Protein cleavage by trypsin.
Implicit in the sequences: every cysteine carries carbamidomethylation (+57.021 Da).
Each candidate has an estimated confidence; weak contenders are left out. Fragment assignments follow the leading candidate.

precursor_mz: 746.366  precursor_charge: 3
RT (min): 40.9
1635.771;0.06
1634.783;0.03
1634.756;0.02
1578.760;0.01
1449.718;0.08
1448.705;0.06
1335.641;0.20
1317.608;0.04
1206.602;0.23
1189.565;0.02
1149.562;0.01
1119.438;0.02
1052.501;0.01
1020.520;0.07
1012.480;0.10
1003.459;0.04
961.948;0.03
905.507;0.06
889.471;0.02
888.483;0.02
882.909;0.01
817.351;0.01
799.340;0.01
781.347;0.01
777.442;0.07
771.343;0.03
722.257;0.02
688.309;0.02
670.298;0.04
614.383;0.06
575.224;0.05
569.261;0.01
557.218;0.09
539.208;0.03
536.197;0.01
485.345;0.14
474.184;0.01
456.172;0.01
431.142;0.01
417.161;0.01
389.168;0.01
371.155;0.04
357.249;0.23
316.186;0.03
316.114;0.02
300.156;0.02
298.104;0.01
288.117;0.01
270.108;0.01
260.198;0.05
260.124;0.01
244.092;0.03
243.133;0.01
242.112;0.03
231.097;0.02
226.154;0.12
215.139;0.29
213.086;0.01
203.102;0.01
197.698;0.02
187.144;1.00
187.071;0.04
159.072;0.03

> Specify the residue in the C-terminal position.
L/I, leucine or isoleucine.

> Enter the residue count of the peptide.
A total of 20 residues.

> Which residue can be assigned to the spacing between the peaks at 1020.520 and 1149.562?
The separation is 129.042, consistent with glutamate (E) at residue mass 129.043.

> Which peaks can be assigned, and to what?
260.198 = y2, 357.249 = y3, 485.345 = y4, 614.383 = y5, 777.442 = y6, 905.507 = y7, 1020.520 = y8, 1149.562 = y9, 1206.602 = y10, 1335.641 = y11, 1448.705 = y12, 1634.783 = y14, 215.139 = b2, 316.186 = b3, 888.483 = y7-NH3, 1189.565 = y10-NH3, 1317.608 = y11-H2O, 1003.459 = y18-NH3^2, 771.343 = b8-H2O, 187.144 = a2, 187.071 = internal-EG, 203.102 = internal-TE-CO, 213.086 = internal-TE-H2O, 226.154 = internal-KP, 231.097 = internal-TE, 242.112 = internal-TGT-H2O, 243.133 = internal-EI, 244.092 = internal-DQ, 260.124 = internal-TGT, 270.108 = internal-GTE-H2O, 288.117 = internal-GTE, 298.104 = internal-EGE-H2O, 300.156 = internal-GEI, 316.114 = internal-EGE, 389.168 = internal-TGTE, 417.161 = internal-TEGE, 431.142 = internal-EGED, 536.197 = internal-EDQY, 1449.718 = y12 isotope

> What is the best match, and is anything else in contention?
TLTGTEGEIEGEDQYEKPKL
ID confidence: very strong, 99%
Next best: none in contention

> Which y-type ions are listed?
y2, y3, y4, y5, y6, y7, y8, y9, y10, y11, y12 and y14.

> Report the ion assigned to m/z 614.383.
The m/z 614.383 peak is y5, meaning the last 5 residues (EKPKL), charge 1+.

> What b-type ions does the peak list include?
b2 and b3.